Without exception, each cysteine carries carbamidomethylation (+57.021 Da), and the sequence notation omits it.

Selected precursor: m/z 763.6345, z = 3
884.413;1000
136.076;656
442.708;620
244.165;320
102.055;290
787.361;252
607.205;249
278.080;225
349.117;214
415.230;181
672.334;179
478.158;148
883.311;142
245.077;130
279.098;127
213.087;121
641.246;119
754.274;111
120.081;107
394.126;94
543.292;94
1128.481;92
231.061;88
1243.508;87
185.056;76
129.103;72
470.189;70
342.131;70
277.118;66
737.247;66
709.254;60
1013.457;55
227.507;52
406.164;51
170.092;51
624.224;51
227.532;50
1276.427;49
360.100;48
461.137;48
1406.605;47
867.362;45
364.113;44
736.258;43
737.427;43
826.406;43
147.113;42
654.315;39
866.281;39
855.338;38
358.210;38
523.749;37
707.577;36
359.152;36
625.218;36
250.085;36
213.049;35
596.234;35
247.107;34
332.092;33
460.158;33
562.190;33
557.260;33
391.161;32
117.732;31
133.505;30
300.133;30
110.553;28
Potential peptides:
  NM(+31.99)AEEFEYDDEPDEQGNPK: probable
PTMs: dioxidation on M2
Elemental formula: C94H133N23O42S
Error: +5.1 ppm
Bond coverage: 17 of 18
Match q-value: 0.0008
Source protein: Cytochrome c1, heme protein, mitochondrial (CYT1, P07143)
Precursor neutral mass: 2287.882 Da
Order not shown by the fragments: N1-M2
Annotation: [(884.413, "y8"), (136.076, "imm Y"), (442.708, "y8^2"), (244.165, "y2"), (102.055, "imm E"), (787.361, "y7"), (607.205, "b5"), (278.080, "b2"), (349.117, "b3"), (415.230, "y4"), (672.334, "y6"), (478.158, "b4"), (883.311, "b7"), (245.077, "internal DE"), (279.098, "internal YD"), (213.087, "internal PD"), (754.274, "b6"), (120.081, "imm F"), (394.126, "internal YDD"), (543.292, "y5"), (1128.481, "y10"), (231.061, "internal DD"), (1243.508, "y11"), (129.103, "y1-18"), (470.189, "internal PDEQ"), (342.131, "internal DEP"), (277.118, "internal EF"), (737.247, "b6-17"), (1013.457, "y9"), (406.164, "internal EEF"), (1276.427, "b10"), (461.137, "b4-17"), (736.258, "b6-18"), (147.113, "y1"), (654.315, "y6-18"), (866.281, "b7-17"), (358.210, "y3"), (250.085, "a2"), (332.092, "b3-17"), (460.158, "b4-18")]

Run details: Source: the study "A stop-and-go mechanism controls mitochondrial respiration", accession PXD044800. The specimen is from Saccharomyces cerevisiae. The sample: material: mitochondria. Peptides were produced with trypsin as the protease. Run on Orbitrap Exploris 480.